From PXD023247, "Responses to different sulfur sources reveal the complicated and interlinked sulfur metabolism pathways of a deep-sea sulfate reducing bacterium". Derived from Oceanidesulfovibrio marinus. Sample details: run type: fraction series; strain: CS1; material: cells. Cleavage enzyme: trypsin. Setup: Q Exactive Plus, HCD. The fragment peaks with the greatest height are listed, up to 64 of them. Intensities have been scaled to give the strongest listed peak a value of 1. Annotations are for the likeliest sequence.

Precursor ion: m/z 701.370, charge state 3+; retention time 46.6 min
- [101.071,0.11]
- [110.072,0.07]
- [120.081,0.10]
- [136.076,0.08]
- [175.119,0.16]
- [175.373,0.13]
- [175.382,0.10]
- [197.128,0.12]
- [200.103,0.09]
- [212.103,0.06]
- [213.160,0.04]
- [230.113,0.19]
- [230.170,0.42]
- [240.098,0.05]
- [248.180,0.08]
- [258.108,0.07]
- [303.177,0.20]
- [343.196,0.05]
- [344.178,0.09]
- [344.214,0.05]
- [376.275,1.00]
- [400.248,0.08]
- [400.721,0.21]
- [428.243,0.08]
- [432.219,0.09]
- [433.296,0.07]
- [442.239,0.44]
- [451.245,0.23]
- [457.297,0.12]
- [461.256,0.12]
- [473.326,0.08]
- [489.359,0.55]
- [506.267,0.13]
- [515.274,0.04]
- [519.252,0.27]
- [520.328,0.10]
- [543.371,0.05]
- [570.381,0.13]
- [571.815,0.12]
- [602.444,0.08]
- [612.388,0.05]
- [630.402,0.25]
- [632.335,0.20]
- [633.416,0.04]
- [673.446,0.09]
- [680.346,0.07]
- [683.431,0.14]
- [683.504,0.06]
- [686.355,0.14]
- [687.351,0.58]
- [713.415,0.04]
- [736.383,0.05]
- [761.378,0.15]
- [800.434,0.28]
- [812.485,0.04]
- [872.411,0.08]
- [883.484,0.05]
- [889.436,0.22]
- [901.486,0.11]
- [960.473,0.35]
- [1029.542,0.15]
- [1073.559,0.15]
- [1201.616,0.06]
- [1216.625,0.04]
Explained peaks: [(175.119, "y1 +R"), (303.177, "y2 +Q"), (432.219, "y3 +E"), (519.252, "y4 +S"), (632.335, "y5 +L"), (761.378, "y6 +E"), (889.436, "y7 +Q"), (960.473, "y8 +A"), (1073.559, "y9 +L"), (1201.616, "y10 +Q"), (461.256, "b3 +(tmt)-SSG"), (687.351, "b5 +PE"), (800.434, "b6 +L"), (901.486, "b7 +T"), (1029.542, "b8 +Q"), (872.411, "y7-NH3"), (343.196, "int(LTQ)"), (101.071, "immonium Q"), (230.170, "intact tag")]
Ranked matches:
1. (tmt)-SSGPELTQLAQELSEQR: 0.99
Mods: a TMT 6/10/11-plex tag on the N-terminus | Molecular formula: C85[13C]4H149N24[15N]O33 | Explained intensity: 39% | Backbone bonds with an ion: 13 of 16 | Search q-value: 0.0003